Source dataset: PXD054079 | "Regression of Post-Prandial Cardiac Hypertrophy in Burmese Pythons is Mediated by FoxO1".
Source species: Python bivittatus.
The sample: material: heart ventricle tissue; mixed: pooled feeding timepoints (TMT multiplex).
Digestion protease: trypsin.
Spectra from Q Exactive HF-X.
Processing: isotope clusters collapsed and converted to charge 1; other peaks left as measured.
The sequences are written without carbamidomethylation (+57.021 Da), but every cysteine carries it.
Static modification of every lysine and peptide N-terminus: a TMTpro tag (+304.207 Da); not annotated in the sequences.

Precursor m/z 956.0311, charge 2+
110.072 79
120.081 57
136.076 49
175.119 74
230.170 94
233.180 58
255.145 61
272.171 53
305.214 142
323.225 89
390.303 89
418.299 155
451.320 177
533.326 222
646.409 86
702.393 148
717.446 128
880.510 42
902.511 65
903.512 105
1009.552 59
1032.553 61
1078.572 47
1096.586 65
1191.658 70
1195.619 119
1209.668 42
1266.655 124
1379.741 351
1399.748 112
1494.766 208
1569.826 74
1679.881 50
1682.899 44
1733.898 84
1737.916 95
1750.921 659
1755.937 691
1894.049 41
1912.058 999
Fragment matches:
- 136.08: Y immonium
- 175.12: y1
- 255.15: y2-NH3
- 272.17: y2
- 305.21: intact tag
- 390.30: a1
- 418.30: b1
- 533.33: b2
- 646.41: b3
- 702.39: y6
- 717.45: b4
- 880.51: b5
- 902.51: y8
- 1009.55: b6
- 1078.57: b7-H2O
- 1096.59: b7
- 1191.66: b8-H2O
- 1209.67: b8
Peptide: IDLAYESLPGLYPR
Assignment confidence: very strong, 99%
Modified residues: only the fixed ones; Molecular formula: C83[13C]7H140N18[15N]2O25; Calculated mass: 1910.0474 Da; Explained intensity: 27%; Protein: Uncharacterized protein C10orf71 homolog (CUNH10orf71, A0A9F2RCD7); Residues: 214-227; Taxon: Python bivittatus; Measured neutral mass: 1910.048 Da; Stretches of unproven order: P9-Y12